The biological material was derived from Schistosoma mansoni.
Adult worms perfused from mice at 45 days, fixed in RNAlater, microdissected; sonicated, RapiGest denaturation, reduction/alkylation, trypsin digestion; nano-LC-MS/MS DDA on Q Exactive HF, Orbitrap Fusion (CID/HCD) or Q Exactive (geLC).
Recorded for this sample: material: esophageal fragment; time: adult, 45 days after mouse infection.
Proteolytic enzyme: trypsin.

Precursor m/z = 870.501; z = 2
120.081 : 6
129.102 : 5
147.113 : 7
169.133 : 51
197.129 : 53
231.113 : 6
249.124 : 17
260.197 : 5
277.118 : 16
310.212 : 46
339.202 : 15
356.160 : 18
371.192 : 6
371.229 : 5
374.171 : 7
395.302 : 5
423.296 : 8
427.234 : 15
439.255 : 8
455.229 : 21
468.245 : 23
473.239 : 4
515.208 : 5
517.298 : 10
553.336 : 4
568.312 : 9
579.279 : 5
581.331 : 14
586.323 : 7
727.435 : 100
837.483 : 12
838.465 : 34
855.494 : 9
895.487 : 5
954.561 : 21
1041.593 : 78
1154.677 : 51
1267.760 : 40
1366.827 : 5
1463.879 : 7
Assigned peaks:
147.113,y1
260.197,y2
517.298,y4
727.435,y6
855.494,y7
954.561,y8
1041.593,y9
1154.677,y10
1267.760,y11
1366.827,y12
1463.879,y13
277.118,b2
374.171,b3
473.239,b4
586.323,b5
129.102,y1-H2O
371.229,y3-H2O
837.483,y7-H2O
838.465,y7-NH3
356.160,b3-H2O
455.229,b4-H2O
568.312,b5-H2O
249.124,a2
169.133,PV-CO internal
197.129,PV internal
310.212,PVL internal
339.202,QPL internal
371.192,LQE internal
423.296,PVLL internal
468.245,PLQE internal
581.331,PLQEI internal
120.081,immonium F
Possible identities:
- EFPVLLSVQPLQEIK: 99%
Elemental formula: C82H134N18O23; Intensity explained: 93%; Bonds covered: 11 of 14; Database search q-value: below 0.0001; Stretches of unproven order: E1-F2, P10-L11, Q12-E13